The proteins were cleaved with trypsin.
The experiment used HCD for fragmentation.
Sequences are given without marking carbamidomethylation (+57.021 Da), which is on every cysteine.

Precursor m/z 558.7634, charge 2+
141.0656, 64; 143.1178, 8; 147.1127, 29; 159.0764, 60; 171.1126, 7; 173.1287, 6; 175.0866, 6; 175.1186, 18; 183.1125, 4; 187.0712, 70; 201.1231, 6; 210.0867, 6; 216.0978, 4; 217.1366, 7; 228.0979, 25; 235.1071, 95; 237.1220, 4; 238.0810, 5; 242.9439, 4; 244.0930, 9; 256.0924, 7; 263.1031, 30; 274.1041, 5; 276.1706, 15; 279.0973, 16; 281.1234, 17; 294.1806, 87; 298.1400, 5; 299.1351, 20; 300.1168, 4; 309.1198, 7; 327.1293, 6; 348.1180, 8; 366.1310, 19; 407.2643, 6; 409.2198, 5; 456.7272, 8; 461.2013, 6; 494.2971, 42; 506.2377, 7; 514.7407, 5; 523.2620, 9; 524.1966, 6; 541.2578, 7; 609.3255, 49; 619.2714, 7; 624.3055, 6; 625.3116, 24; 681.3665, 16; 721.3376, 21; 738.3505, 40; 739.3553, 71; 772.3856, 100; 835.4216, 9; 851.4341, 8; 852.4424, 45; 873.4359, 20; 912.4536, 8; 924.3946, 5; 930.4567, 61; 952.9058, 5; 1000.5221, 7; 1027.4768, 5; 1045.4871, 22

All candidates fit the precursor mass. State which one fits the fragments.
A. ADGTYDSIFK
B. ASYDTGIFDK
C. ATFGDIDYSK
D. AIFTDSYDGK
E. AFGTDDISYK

Answer: A

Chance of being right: 99%
Fragment annotation: y1 = 147.11, a2 = 159.08, internal SI-CO = 173.13, internal SI-H2O = 183.11, b2 = 187.07, internal SI = 201.12, a3 = 216.10, b3 = 244.09, internal DGT-H2O = 256.09, internal DGT = 274.10, y2-H2O = 276.17, internal YD = 279.10, y2 = 294.18, b4-H2O = 327.13, internal YDS-H2O = 348.12, internal YDS = 366.13, y3 = 407.26, y8-H2O^2+ = 456.73, y4 = 494.30, y5 = 609.33, y6 = 772.39, y7 = 873.44, y8-H2O = 912.45, y8 = 930.46, y9-H2O = 1027.48, y9 = 1045.49
Looks chimeric with: DFLNTNAYR, 2+, precursor 557.27. Ions: y1 = 175.12, b2 = 263.10, y3 = 409.22, y4 = 523.26, y5 = 624.31, y6 = 738.35, y7 = 851.43